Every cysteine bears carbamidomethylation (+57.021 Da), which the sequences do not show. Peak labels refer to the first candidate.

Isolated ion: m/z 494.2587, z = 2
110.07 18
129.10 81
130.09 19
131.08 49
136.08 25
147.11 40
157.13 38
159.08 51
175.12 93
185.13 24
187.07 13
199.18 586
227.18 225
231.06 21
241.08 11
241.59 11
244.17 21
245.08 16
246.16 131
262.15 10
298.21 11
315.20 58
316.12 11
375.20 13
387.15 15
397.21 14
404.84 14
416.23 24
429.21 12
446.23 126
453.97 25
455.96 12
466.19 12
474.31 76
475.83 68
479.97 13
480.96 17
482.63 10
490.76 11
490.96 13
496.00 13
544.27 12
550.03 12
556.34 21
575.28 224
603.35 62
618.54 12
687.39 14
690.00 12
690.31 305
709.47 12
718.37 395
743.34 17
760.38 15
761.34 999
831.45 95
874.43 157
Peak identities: 157.13 internal LA-CO, 159.08 internal AD-CO, 175.12 y1, 185.13 internal LA, 187.07 internal AD, 199.18 a2, 227.18 b2, 245.08 internal DQ(deam), 246.16 y2, 298.21 b3, 316.12 internal ADQ(deam), 375.20 y3, 387.15 internal ADQ(deam)A, 429.21 y4-NH3, 446.23 y4, 575.28 y5, 690.31 y6, 761.34 y7, 874.43 y8
Best hit: LLADQ(deam)AEAR (0.99)
Modifications: deamidation on Q5 | Molecular formula: C41H70N12O16 | Monoisotopic mass: 986.5033 Da | Precursor error: -0.4 ppm | Protein match: Large ribosomal subunit protein eL19 (RPL19, P84098) | Protein positions: 154-162 | Species: Homo sapiens

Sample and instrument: In terms of species, the sample is from Homo sapiens. Digest: trypsin. MS2 fragmentation method: HCD.